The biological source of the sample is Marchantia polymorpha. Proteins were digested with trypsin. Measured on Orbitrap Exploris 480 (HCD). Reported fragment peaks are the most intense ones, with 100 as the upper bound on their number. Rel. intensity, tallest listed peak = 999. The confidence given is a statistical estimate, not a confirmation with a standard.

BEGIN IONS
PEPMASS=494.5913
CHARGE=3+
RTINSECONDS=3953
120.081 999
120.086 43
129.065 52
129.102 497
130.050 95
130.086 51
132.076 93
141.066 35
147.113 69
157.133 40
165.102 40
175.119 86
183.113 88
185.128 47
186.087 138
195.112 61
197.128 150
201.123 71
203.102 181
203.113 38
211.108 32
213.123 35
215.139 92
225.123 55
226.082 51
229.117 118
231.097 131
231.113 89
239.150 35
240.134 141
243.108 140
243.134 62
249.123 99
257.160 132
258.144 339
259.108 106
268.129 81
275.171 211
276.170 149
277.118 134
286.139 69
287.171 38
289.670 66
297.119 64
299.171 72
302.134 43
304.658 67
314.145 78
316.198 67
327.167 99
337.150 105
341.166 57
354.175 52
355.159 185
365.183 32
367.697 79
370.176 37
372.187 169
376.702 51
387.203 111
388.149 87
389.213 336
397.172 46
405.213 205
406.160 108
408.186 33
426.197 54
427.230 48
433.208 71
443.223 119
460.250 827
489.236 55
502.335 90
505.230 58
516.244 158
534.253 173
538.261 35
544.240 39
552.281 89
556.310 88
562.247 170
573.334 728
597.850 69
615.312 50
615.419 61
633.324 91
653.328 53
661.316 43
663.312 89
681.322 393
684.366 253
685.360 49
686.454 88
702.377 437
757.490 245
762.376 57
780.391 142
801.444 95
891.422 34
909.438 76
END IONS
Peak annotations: 147.113 is y1, 275.171 is y2, 389.213 is y3, 195.112 is y3²⁺, 460.250 is y4, 573.334 is y5, 287.171 is y5²⁺, 702.377 is y6, 801.444 is y7, 276.170 is b2, 405.213 is b3, 552.281 is b4, 681.322 is b5, 341.166 is b5²⁺, 780.391 is b6, 909.438 is b7, 129.102 is y1-H2O, 130.086 is y1-NH3, 257.160 is y2-H2O, 258.144 is y2-NH3, 372.187 is y3-NH3, 443.223 is y4-NH3, 556.310 is y5-NH3, 684.366 is y6-H2O, 387.203 is b3-H2O, 268.129 is b4-NH3²⁺, 663.312 is b5-H2O, 762.376 is b6-H2O, 891.422 is b7-H2O, 653.328 is a5, 157.133 is int. LA-CO, 185.128 is int. LA, 186.087 is int. AN, 201.123 is int. EV-CO, 211.108 is int. EV-H2O, 215.139 is int. EL-CO, 225.123 is int. EL-H2O, 229.117 is int. EV, 243.108 is int. NQ, 243.134 is int. EL, 249.123 is int. EF-CO, 259.108 is int. EF-H2O, 277.118 is int. EF, 299.171 is int. LAN, 314.145 is int. ANQ, 388.149 is int. EFE-H2O, 406.160 is int. EFE, 427.230 is int. LANQ, 505.230 is int. EFEV, 534.253 is int. KEFE, 120.081 is imm(F)
Proposed peptides:
* FKEFEVELANQK, near certain, 99%
Modifications: none
Precursor error: -2.8 ppm
Share of listed intensity explained: 69%
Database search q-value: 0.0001
Measured neutral mass: 1480.752 Da